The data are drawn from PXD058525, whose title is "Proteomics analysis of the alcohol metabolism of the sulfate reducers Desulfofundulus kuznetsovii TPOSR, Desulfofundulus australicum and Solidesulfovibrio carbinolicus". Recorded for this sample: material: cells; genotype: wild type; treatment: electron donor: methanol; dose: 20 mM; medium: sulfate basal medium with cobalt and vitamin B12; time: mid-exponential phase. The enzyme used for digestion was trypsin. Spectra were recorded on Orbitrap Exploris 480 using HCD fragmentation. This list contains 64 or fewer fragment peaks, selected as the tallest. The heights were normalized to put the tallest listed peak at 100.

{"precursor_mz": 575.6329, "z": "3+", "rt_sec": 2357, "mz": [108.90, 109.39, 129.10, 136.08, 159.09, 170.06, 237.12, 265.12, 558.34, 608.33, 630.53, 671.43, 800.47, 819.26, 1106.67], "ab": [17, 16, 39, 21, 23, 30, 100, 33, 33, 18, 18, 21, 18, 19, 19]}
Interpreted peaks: 558.34 [y4]; 671.43 [y5 +L]; 800.47 [y6 +E]; 265.12 [b2 +TY]; 129.10 [y1-H2O]; 237.12 [a2]; 136.08 [immonium Y]; 159.09 [immonium W]
Matches:
#1 TYLDWM[+15.9949]VELPWKK (0.90)
Error: +7.2 ppm
Explained intensity: 68%
Neutral mass: 1723.877 Da